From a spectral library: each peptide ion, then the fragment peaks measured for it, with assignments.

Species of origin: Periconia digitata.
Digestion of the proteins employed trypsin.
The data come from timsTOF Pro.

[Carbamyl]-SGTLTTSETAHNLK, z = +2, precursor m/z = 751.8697
119.1040: 1.01
246.1020: 1.48
310.1410: 1.20
360.1940: 1.00
384.1860: 6.13 b4-H2O
395.1990: 1.11
402.1930: 1.79 b4
436.2440: 1.26
460.2350: 1.22
482.7540: 1.09
485.2260: 3.56 b5-H2O
500.7540: 3.02 y9++
503.2480: 2.02 b5
511.2930: 2.56 y4
527.2400: 1.31
543.2520: 3.40
551.2700: 2.02 y10++
569.2780: 1.03
570.2590: 2.04
579.2210: 1.64
581.2920: 1.54
585.2780: 1.09
586.2710: 2.42
604.2870: 1.75 b6
614.4410: 1.31
639.2820: 1.74
656.2740: 1.03
668.8430: 1.53
683.3770: 5.51 y6
686.8540: 3.38 y13++
692.3310: 1.19
712.3680: 4.69
721.3660: 5.74
727.8520: 1.20
730.8700: 2.43
741.3000: 1.03
744.3600: 2.43
754.3550: 1.02
794.4130: 1.42 y7-H2O
803.3510: 1.41
812.4240: 5.21 y7
882.4530: 1.19
899.4540: 11.88 y8
937.4280: 2.64
982.4850: 1.75 y9-H2O
1000.5020: 16.71 y9
1083.5410: 1.06 y10-H2O
1101.5510: 26.78 y10
1163.6660: 3.05
1214.6510: 6.52 y11
1316.6479: 5.02
1357.6300: 1.73
1373.6949: 4.82
1459.7290: 28.54
1467.6630: 2.18
1484.7271: 12.94
1502.7300: 100.00 precursor
Confidence in the match: fairly high, 85%